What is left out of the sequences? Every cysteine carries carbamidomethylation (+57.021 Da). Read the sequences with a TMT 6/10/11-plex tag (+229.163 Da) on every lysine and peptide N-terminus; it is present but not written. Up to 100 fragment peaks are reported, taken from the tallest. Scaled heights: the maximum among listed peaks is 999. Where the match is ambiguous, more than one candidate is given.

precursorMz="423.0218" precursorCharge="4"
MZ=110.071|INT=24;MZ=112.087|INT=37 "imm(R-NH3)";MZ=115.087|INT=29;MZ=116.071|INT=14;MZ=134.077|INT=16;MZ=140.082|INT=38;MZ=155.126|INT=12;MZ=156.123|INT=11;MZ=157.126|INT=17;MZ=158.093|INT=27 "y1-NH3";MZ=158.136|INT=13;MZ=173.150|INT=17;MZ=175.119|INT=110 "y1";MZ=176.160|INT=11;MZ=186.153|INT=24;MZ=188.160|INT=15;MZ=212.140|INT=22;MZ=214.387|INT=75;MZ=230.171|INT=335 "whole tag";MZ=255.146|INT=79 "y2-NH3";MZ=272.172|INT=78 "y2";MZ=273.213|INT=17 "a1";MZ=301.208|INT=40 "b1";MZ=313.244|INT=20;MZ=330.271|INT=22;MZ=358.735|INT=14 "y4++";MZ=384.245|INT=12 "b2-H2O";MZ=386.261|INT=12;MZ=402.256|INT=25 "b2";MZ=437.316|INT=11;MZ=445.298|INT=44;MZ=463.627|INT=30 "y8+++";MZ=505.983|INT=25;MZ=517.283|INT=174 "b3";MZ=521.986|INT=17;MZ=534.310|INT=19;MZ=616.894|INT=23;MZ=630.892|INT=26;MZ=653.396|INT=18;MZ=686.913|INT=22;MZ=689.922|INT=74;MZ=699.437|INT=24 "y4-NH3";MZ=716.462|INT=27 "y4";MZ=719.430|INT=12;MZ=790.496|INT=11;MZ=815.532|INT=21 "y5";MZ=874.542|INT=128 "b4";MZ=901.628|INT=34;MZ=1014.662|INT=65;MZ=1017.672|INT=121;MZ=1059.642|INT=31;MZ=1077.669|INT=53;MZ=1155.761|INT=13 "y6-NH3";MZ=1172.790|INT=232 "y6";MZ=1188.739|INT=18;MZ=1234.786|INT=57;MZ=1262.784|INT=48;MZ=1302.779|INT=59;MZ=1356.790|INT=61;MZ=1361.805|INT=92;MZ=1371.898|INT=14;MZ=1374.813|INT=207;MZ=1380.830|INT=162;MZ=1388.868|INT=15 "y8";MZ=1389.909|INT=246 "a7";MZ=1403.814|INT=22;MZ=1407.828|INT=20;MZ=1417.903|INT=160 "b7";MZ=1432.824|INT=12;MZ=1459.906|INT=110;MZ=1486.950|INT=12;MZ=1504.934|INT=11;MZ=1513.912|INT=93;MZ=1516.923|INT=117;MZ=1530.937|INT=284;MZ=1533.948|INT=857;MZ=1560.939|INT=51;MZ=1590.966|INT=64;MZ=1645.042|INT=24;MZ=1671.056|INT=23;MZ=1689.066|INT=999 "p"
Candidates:
- ATDKVSKPR (confident, 99%)
Modified residues: only the fixed ones | Calculated mass: 1688.0553 Da | Explained intensity: 45% | Bonds covered: 7 of 8 | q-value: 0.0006 | Source protein: F-box only protein 30 (FBXO30, Q8TB52) | Residues: 145-153 | Species: Homo sapiens | Observed mass: 1688.058 Da

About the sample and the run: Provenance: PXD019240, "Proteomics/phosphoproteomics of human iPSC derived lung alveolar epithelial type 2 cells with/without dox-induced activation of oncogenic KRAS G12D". Sample: Homo sapiens. The sample: strain: iPSC line with NKX2-1 GFP and SFTPC tdTomato reporters; material: iPSC-derived alveolar epithelial type 2 cells; genotype: doxycycline-inducible KRAS G12D in AAVS1; extract: whole proteome; tmt mix: doxycycline vs vehicle. For digestion, trypsin was used. The instrument was Q Exactive HF-X. Fragment peaks have been charge-reduced to 1+ wherever their charge could be determined.